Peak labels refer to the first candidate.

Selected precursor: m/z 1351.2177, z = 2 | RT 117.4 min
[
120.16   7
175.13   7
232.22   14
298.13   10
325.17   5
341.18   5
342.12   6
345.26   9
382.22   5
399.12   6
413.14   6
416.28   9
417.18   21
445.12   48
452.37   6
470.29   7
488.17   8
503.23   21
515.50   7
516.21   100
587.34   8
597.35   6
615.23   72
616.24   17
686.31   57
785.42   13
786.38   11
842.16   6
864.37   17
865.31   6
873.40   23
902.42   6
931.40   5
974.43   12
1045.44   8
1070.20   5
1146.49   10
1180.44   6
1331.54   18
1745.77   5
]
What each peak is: 120.16 -> F immonium; 175.13 -> y1; 232.22 -> y2; 298.13 -> b3; 345.26 -> y3; 399.12 -> y4-NH3; 416.28 -> y4; 417.18 -> a4; 445.12 -> b4; 488.17 -> a5; 503.23 -> y5; 516.21 -> b5; 587.34 -> a6; 597.35 -> b6-H2O; 615.23 -> b6; 686.31 -> b7; 785.42 -> b8; 842.16 -> b9; 864.37 -> y18-H2O²⁺; 873.40 -> y9; 974.43 -> y10; 1045.44 -> y11; 1146.49 -> y12; 1331.54 -> y14; 1745.77 -> y18
Putative peptide: (+26)-VGDFAVAVGNPFGLGQTATSGIISALGR
Confidence: 90%
Other candidates: none
Calculated monoisotopic mass: 2700.4235 Da
Share of listed intensity explained: 84%
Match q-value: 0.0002
Neutral mass: 2700.421 Da
Residues the ladder does not order: V1-D3, P11-L14, G15-Q16, S20-I23

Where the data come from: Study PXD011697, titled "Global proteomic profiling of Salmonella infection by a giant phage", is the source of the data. Taxon: Salmonella phage SPN3US. Protein digestion was performed with trypsin. Spectra from Orbitrap Fusion Lumos. Expect fragment mass errors of up to 0.5 m/z.